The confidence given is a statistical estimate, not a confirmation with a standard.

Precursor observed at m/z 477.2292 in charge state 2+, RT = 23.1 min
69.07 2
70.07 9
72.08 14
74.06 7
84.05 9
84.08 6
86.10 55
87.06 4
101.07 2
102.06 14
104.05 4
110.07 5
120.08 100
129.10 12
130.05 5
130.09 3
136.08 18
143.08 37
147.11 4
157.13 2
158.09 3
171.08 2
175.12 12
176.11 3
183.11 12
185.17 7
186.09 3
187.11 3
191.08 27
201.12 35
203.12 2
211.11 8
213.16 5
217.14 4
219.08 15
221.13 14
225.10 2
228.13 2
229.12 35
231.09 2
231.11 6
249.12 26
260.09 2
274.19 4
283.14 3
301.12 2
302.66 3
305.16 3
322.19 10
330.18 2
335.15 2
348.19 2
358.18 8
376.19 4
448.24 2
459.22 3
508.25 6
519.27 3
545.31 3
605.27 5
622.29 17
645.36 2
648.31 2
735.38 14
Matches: {"SMINGEFR": "99%"}
Modifications: none
Precursor neutral mass: 952.444 Da
Order not fixed by the main ion series: S1-M2, G5-E6
Fragment ions:
imm E-H2O: 84.05
imm L/I: 86.10
imm N: 87.06
imm E: 102.06
imm M: 104.05
imm F: 120.08
y1-NH3: 158.09
y1: 175.12
a2: 191.08
b2: 219.08
int IN: 228.13
int NGE: 301.12
y2-NH3: 305.16
y2: 322.19
y4: 508.25
y5-NH3: 605.27
y5: 622.29
y6: 735.38

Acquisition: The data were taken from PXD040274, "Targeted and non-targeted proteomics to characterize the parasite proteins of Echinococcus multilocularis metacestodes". Organism(s): Echinococcus multilocularis. Protease for the digest: trypsin. Fragmentation: HCD.